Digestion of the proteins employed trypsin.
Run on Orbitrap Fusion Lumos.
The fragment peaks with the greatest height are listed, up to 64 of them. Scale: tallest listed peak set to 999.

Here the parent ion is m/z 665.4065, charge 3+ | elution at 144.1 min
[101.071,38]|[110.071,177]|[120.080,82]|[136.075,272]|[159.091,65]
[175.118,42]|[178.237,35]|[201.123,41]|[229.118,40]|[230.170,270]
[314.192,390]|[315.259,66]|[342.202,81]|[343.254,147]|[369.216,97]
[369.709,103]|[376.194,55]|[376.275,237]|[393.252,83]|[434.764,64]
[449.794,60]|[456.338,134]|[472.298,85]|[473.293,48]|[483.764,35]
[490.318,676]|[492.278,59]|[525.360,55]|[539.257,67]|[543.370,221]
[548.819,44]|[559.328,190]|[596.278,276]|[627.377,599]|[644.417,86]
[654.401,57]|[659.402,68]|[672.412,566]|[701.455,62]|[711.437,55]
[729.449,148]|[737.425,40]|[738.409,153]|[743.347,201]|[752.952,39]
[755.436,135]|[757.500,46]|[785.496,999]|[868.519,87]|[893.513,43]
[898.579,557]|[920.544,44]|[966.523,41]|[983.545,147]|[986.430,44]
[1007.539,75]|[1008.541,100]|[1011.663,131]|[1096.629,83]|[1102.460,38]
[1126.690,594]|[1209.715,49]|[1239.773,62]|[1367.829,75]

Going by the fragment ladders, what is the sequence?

Precursor m/z 665.4065, charge 3+, neutral mass 1993.198 Da.

y ladder, read from the C-terminal end, beginning with water plus a proton (19.018):
y1 376.275: +357.257 = K(+229.16)
y2 490.318: +114.043 = N
y3 627.377: +137.059 = H
y4 755.436: +128.059 = Q
y5 868.519: +113.083 = L/I
y6 983.545: +115.026 = D
y7 1096.629: +113.084 = L/I
y8 1209.715: +113.086 = L/I
What is left from the last y ion to MH+: 784.49 = an unassigned stretch

The b series goes from the N-terminus, and its starting value is a proton (1.007):
b1 343.254: +342.247 = L/I with the terminal +229.16
b2 472.298: +129.044 = E
b3 559.328: +87.030 = S
b4 672.412: +113.084 = L/I
b5 785.496: +113.084 = L/I
b6 898.579: +113.083 = L/I
b7 1011.663: +113.084 = L/I
b8 1126.690: +115.027 = D
b9 1239.773: +113.083 = L/I
b10 1367.829: +128.056 = Q
Final b -> MH+ less water: 608.37 = an unassigned stretch

Peptide matched to the spectrum: (tmt)-LESLLLLDLQHNK(tmt), computed mass 1993.198 Da. The ladders do not distinguish L from I.

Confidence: 99%
Fragment ions: b(5) = 785.496, y(2) = 490.318, y(3) = 627.377, b(8) = 1126.690, b(4) = 672.412, b(6) = 898.579, y(3)++ = 314.192, cleaved tag = 230.170, y(1) = 376.275, b(3) = 559.328, imm. H = 110.071, y(4)-NH3 = 738.409, y(6) = 983.545, b(1) = 343.254, y(4) = 755.436, b(7) = 1011.663, y(4)-NH3++ = 369.709, y(5) = 868.519, a(4) = 644.417, b(2) = 472.298, y(7) = 1096.629, int(LLD) = 342.202, b(10) = 1367.829, parent-H2O+++ = 659.402, a(1) = 315.259, y(5)++ = 434.764, b(9) = 1239.773, y(6)++ = 492.278, b(4)-H2O = 654.401, y(8) = 1209.715, y(2)-NH3 = 473.293, a(5) = 757.500, y(7)++ = 548.819, y(6)-NH3 = 966.523, int(SL) = 201.123, int(LD) = 229.118, y(4)-H2O = 737.425, b(11)++ = 752.952, imm. Q = 101.071, y(6)-NH3++ = 483.764